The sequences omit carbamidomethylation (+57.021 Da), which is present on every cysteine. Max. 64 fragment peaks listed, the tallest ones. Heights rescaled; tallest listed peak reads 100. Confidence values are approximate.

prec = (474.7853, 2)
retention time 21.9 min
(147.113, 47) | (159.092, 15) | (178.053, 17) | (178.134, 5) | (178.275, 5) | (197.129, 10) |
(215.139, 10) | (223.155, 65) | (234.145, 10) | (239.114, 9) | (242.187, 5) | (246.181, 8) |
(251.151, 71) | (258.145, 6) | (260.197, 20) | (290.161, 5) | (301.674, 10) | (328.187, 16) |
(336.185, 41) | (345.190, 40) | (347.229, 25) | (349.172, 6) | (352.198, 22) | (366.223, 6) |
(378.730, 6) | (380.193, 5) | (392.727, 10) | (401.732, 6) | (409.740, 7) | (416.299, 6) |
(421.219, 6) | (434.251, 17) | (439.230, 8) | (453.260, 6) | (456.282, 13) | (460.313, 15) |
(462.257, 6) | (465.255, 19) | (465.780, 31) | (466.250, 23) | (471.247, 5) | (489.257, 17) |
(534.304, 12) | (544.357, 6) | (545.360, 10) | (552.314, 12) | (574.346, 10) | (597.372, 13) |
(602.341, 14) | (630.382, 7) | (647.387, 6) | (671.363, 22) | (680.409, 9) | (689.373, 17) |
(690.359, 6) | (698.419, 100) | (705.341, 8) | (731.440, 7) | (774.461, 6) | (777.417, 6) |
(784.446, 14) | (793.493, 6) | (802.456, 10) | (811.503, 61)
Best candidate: HLTHLSLK (confidence 0.99)
Elemental formula: C43H73N13O11; Monoisotopic mass: 947.5553 Da; Mass error: +0.8 ppm; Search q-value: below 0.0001; From protein: Spindle assembly abnormal protein 6 homolog (SASS6, Q6UVJ0); Location: 133-140
Peak assignments: y1+ 147.113; y2+ 260.197; y3+ 347.229; y4+ 460.313; y5+ 597.372; y6+ 698.419; y7+ 811.503; b2+ 251.151; b3+ 352.198; b4+ 489.257; b5+ 602.341; b5++ 301.674; b6+ 689.373; b6++ 345.190; b7+ 802.456; b7++ 401.732; y2-H2O+ 242.187; y6-H2O+ 680.409; y7-H2O+ 793.493; b4-H2O+ 471.247; b6-H2O+ 671.363; b6-H2O++ 336.185; b7-H2O+ 784.446; b7-H2O++ 392.727; a2+ 223.155; a5+ 574.346; a7+ 774.461; parent-H2O++ 465.780; internal LT-H2O 197.129; internal LT 215.139; internal TH 239.114; internal THLS 439.230

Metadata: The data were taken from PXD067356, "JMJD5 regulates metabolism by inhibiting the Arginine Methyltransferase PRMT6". Species in the dataset: Homo sapiens and Mus musculus. Sample conditions: genotype: JMJD5 wild type. Protein digestion was performed with trypsin. Fragmentation: HCD; instrument: Orbitrap Fusion Lumos.